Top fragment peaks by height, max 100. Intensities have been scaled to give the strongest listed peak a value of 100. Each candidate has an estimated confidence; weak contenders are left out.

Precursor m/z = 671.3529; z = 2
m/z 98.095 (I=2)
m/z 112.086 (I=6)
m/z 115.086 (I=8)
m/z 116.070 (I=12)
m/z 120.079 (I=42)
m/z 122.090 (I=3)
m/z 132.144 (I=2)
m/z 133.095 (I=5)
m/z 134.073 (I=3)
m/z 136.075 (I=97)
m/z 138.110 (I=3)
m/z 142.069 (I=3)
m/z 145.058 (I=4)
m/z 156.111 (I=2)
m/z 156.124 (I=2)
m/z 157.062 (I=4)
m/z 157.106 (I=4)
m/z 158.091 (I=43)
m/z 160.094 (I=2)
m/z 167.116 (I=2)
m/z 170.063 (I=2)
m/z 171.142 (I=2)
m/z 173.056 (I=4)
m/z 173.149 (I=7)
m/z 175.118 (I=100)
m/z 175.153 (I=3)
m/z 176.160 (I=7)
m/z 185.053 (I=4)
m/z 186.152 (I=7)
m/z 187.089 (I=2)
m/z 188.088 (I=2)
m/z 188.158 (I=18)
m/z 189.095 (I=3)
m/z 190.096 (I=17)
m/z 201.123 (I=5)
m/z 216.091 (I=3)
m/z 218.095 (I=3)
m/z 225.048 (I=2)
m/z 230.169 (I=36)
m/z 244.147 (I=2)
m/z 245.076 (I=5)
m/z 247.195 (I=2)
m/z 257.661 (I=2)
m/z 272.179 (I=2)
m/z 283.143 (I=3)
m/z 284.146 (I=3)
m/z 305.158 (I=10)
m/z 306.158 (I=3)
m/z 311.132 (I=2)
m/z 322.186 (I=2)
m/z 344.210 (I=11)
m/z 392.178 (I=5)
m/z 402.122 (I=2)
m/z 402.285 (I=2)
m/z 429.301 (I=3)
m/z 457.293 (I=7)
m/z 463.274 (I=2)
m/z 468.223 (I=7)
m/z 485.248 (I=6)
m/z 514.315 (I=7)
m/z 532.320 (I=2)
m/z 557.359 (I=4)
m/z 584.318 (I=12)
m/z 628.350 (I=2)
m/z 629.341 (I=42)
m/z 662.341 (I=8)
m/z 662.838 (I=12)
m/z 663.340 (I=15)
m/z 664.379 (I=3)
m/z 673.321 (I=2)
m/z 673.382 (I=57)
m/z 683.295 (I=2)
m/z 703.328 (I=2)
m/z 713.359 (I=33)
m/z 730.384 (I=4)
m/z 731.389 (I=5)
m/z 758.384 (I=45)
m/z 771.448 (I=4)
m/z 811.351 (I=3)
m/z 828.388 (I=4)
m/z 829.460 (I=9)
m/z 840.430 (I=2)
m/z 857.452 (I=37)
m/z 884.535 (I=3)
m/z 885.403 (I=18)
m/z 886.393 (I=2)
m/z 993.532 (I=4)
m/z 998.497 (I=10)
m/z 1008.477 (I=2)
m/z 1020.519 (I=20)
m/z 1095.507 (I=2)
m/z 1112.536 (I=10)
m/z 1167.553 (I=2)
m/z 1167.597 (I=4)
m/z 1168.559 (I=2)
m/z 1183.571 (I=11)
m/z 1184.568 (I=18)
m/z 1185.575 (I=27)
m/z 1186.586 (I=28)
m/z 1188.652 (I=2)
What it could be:
* (tmt)-NLGDEVYFR (0.99)
Modified residues: a TMT 6/10/11-plex tag on the N-terminus
Calculated mass: 1340.6928 Da
Mass error: -1.1 ppm
Share of listed intensity explained: 65%
Protein: Protoporphyrinogen oxidase (HaLaN_11410, A0A699Z7P3)
Observed mass: 1340.691 Da
Stretches of unproven order: none
Peaks accounted for:
- y1, 175.118
- y2, 322.186
- y3, 485.248
- y4, 584.318
- y5, 713.359
- y6, 828.388
- y7, 885.403
- y8, 998.497
- b1, 344.210
- b2, 457.293
- b3, 514.315
- b4, 629.341
- b5, 758.384
- b6, 857.452
- b7, 1020.519
- b8, 1167.597
- y1-18, 157.106
- y1-17, 158.091
- y2-17, 305.158
- y3-17, 468.223
- y4-17^2, 284.146
- y6-17, 811.351
- b6-17, 840.430
- a2, 429.301
- a5, 730.384
- a6, 829.460
- prec-18^2, 662.341
- prec-17^2, 662.838
- internal GD, 173.056
- internal DE, 245.076
- internal EVY, 392.178
- immonium R-17, 112.086
- immonium F, 120.079
- immonium Y, 136.075
- whole tag, 230.169
- prec-17^2 13C, 663.340

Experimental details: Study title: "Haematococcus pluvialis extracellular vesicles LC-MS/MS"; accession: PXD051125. Conditions of this sample: organism: Haematococcus pluvialis; material: extracellular vesicles from culture medium; treatment: high light (350 µmol/m2/s) and sodium acetate (45 mM) stress; extract: exosome protein extraction kit, tryptic peptides; method: TMT labelling, HPLC fractionation, LC-MS/MS. The proteins had been digested by trypsin.